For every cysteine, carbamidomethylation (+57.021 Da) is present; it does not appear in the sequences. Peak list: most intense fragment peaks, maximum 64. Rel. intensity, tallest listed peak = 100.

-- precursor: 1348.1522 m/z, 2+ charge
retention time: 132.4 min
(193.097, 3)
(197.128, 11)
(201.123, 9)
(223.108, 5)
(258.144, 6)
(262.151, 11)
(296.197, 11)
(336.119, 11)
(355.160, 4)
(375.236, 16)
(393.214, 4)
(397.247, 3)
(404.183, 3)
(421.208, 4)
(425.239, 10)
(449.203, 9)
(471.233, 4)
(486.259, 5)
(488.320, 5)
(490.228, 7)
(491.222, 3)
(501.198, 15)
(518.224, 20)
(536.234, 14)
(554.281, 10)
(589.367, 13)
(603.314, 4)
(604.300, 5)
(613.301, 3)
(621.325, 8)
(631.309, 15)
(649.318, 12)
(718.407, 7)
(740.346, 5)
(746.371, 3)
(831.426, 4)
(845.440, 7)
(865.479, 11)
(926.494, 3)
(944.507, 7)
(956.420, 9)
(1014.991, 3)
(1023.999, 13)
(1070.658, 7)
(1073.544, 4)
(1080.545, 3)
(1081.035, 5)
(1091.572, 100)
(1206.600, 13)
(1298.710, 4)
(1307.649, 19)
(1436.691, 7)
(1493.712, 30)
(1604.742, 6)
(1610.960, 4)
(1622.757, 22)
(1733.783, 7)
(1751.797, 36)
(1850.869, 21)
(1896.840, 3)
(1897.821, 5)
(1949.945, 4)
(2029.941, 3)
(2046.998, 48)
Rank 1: SLGYDLPVVEEGETDPEFETILSR
P(correct): 99%
Elemental formula: C119H183N27O44; Theoretical neutral mass: 2694.2912 Da; Explained intensity: 84%; Cleavages seen: 20 of 23; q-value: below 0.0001; From protein: EF-hand domain-containing protein (NEMVEDRAFT_v1g153193, A8DV03); Protein's organism: Nematostella vectensis
Fragment matches:
197.128 → internal PV
201.123 → b(2)
258.144 → b(3)
262.151 → y(2)
296.197 → internal PVV
336.119 → internal GYD
375.236 → y(3)
393.214 → a(4)
421.208 → b(4)
425.239 → internal DLPV
449.203 → internal LGYD
488.320 → y(4)
518.224 → b(5)-H2O
536.234 → b(5)
554.281 → internal PVVEE
589.367 → y(5)
621.325 → a(6)
631.309 → b(6)-H2O
649.318 → b(6)
718.407 → y(6)
746.371 → b(7)
845.440 → b(8)
865.479 → y(7)
926.494 → b(9)-H2O
944.507 → b(9)
1014.991 → y(18)-H2O++
1023.999 → y(18)++
1073.544 → b(10)
1080.545 → y(19)++
1091.572 → y(9)
1206.600 → y(10)
1307.649 → y(11)
1436.691 → y(12)
1493.712 → y(13)
1604.742 → b(15)
1622.757 → y(14)
1733.783 → y(15)-H2O
1751.797 → y(15)
1850.869 → y(16)
1949.945 → y(17)
2029.941 → y(18)-NH3
2046.998 → y(18)

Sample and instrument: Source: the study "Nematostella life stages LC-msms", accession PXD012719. Source species: Nematostella vectensis. Proteolytic enzyme: trypsin. Instrument and fragmentation method: Q Exactive, HCD.